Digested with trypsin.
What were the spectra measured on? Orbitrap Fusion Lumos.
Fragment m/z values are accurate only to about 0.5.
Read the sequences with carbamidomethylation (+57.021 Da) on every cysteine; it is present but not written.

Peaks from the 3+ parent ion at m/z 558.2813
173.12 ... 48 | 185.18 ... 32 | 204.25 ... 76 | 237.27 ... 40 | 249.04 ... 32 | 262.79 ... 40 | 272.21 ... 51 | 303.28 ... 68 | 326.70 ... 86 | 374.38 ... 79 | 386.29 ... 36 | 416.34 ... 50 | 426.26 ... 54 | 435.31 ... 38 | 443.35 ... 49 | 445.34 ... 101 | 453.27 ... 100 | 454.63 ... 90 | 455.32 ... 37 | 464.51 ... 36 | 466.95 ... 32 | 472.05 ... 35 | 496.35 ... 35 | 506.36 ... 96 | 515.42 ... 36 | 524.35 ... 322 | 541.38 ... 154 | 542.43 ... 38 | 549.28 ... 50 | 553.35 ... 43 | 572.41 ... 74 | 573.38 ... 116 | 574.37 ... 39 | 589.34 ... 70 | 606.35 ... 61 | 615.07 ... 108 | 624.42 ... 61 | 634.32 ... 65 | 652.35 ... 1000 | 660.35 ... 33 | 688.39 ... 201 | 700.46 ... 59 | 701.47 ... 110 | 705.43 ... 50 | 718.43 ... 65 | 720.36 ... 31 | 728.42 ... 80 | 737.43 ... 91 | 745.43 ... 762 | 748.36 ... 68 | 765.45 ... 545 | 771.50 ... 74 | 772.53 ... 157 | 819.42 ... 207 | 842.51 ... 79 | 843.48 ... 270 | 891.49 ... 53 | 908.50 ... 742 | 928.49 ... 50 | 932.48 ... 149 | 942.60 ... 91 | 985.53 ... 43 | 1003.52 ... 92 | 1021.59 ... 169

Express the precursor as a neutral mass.
1671.822 Da. Working: subtract the proton mass 1.00728 from the m/z, then multiply by 3.

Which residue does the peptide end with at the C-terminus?
That is lysine (K).

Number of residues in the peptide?
16 residues long.

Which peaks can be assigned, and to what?
* 652.35 = b_6
* 745.43 = y_8
* 908.50 = y_9
* 765.45 = b_7
* 524.35 = b_5
* 688.39 = y_7
* 1021.59 = y_10
* 541.38 = b_10-H2O++
* 615.07 = b_11++
* 445.34 = y_5
* 453.27 = b_4
* 506.36 = b_5-H2O
* 737.43 = a_7
* 454.63 = y_9++
* 326.70 = b_6++
* 728.42 = y_8-NH3
* 374.38 = y_4
* 204.25 = y_2
* 303.28 = y_3
* 634.32 = b_6-H2O
* 891.49 = y_9-NH3
* 928.49 = b_8
* 985.53 = b_9
* 237.27 = b_2
* 262.79 = b_5++
* 435.31 = b_4-H2O
* 496.35 = a_5

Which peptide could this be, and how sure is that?
HVDTAQIYGNEAAVGK
Reliability: 0.99
Runners-up: none close

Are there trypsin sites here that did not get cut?
Zero.

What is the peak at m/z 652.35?
m/z 652.35, ion b_6, the first 6 residues (HVDTAQ), charge 1+.